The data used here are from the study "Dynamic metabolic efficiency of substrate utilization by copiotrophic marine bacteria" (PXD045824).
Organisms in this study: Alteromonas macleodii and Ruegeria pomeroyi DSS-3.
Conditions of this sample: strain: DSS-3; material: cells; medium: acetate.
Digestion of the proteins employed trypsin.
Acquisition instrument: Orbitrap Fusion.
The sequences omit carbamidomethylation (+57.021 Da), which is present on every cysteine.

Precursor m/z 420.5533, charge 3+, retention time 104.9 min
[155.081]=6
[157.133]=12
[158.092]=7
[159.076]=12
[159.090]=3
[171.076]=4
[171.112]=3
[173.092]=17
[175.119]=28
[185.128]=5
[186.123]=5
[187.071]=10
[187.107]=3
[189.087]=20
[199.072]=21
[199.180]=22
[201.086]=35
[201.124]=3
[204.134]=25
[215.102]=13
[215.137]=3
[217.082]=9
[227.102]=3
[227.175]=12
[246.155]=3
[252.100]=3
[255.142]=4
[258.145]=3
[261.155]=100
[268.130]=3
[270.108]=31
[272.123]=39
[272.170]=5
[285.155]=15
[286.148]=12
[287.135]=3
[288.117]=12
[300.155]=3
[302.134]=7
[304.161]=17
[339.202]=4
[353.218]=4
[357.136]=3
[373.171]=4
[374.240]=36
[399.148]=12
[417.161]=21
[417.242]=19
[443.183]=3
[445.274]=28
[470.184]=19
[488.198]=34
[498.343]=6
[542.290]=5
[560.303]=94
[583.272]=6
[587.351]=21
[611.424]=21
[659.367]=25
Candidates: {"DTAEALVDALGGK": "very high"}
Mods: none
Mass error: -1.9 ppm
Share of listed intensity explained: 74%
Bonds covered: 10 of 12
Protein: ATP synthase subunit b (atpF, Q5LNH1)
Taxon: Ruegeria pomeroyi
Observed mass: 1258.638 Da
Fragment matches:
| m/z | ion |
|---|---|
| 261.155 | y3 |
| 560.303 | y6 |
| 272.123 | AEA internal |
| 374.240 | y4 |
| 201.086 | AE internal |
| 488.198 | b5 |
| 270.108 | b3-18 |
| 445.274 | y5 |
| 204.134 | y2 |
| 659.367 | y7 |
| 199.072 | b2-18 |
| 417.161 | b4 |
| 189.087 | a2 |
| 470.184 | b5-18 |
| 173.092 | TA internal |
| 215.102 | VD internal |
| 288.117 | b3 |
| 157.133 | AL-28 internal |
| 399.148 | b4-18 |
| 159.076 | DA-28 internal |
| 187.071 | DA internal |
| 217.082 | b2 |
| 302.134 | TAE internal |
| 583.272 | b6-18 |
| 155.081 | TA-18 internal |
| 185.128 | AL internal |
| 542.290 | y6-18 |
| 186.123 | y2-18 |
| 373.171 | TAEA internal |
| 187.107 | y2-17 |
| 300.155 | DAL internal |
| 171.112 | LG internal |